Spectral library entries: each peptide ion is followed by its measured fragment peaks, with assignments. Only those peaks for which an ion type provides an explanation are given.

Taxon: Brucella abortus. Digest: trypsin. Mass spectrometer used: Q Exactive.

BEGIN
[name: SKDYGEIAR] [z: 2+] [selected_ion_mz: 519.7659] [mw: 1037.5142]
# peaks
823.396,100 "y7"
708.370,55 "y6"
545.305,27 "y5"
216.135,17 "b2"
175.119,13 "y1"
331.160,9 "b3"
476.246,7 "y8^2"
199.108,6 "b2-17"
465.162,5 "internal DYGE"
313.150,5 "b3-18"
488.282,3 "y4"
198.124,2 "b2-18"
229.129,2 "y2-17"
END
Match probability: 99%

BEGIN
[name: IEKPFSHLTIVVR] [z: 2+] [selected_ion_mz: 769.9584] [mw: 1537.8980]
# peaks
1168.687,100 "y10"
584.847,46 "y10^2"
648.890,34 "y11^2"
924.564,18 "y8"
240.134,14 "internal EK-18"
837.536,12 "y7"
700.474,11 "y6"
175.120,10 "y1"
587.389,9 "y5"
1071.634,8 "y9"
215.139,8 "a2"
640.384,6 "y11-17^2"
462.786,5 "y8^2"
243.135,5 "b2"
639.888,5 "y11-18^2"
713.416,4 "y12^2"
575.846,4 "y10-18^2"
536.318,2 "y9^2"
582.303,2 "internal PFSHL"
217.134,2 "internal PF-28"
258.147,2 "internal EK"
486.341,2 "y4"
1151.661,2 "y10-17"
761.444,1 "precursor-17^2"
332.164,1 "internal PFS"
274.189,1 "y2"
245.129,1 "internal PF"
419.272,1 "y7^2"
704.407,1 "y12-18^2"
460.257,1 "internal KPFS"
257.161,1 "y2-17"
END
Match probability: 99%

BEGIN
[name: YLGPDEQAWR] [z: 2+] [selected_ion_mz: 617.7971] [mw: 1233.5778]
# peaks
958.439,100 "y8"
136.076,67 "immonium Y"
249.160,59 "a2"
689.337,25 "y5"
901.417,23 "y7"
451.213,22 "y7^2"
804.367,19 "y6"
560.296,17 "y4"
175.119,14 "y1"
277.155,12 "b2"
432.238,11 "y3"
479.724,8 "y8^2"
361.199,8 "y2"
270.109,8 "internal GPD"
1071.532,7 "y9"
127.087,6 "internal GP-28"
941.413,5 "y8-17"
155.082,5 "internal GP"
213.089,4 "internal PD"
342.131,3 "internal PDE"
399.151,2 "internal GPDE"
787.343,2 "y6-17"
334.176,2 "b3"
END
Match probability: 99%